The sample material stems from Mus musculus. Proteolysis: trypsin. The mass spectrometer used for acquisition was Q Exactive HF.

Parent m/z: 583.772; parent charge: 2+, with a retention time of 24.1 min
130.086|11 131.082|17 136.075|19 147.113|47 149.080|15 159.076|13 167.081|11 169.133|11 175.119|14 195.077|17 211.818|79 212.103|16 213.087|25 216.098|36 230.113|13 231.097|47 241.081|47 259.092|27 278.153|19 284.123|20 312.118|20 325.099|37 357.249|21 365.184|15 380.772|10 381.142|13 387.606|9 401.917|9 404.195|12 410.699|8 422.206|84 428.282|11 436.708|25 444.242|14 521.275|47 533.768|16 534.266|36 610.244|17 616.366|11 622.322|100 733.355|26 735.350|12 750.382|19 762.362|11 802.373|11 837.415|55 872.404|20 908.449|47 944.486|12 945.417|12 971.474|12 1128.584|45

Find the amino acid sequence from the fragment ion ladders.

The precursor sits at m/z 583.772 with charge 2+, so the neutral mass is 1165.529 Da.

y-ion ladder, read starting at the C-terminus, from H2O plus a proton (19.018):
y1 147.113: +128.095 = K
y2 278.153: +131.040 = M
y3 365.184: +87.031 = S
y4 422.206: +57.022 = G
y5 521.275: +99.069 = V
y6 622.322: +101.047 = T
y7 750.382: +128.060 = Q
y8 837.415: +87.033 = S
y9 908.449: +71.034 = A
From the final y ion to the full peptide (MH+): 258.09 = tentatively E + E

Combined: <258.09>ASQTVGSMK. These steps give only the mass of each gap.

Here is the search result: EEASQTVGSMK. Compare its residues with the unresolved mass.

- EE: calculated 258.085, observed 258.09
Peptide mass: 1165.529 Da (calculated).

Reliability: 0.99
Ions assigned:
130.086  y1-NH3
131.082  internal AS-CO
147.113  y1
159.076  internal AS
212.103  internal QT-H2O
216.098  internal SQ
230.113  internal QT
231.097  a2
241.081  b2-H2O
259.092  b2
278.153  y2
312.118  b3-H2O
365.184  y3
404.195  y4-H2O
410.699  y8-NH3(2+)
422.206  y4
521.275  y5
622.322  y6
733.355  y7-NH3
750.382  y7
837.415  y8
908.449  y9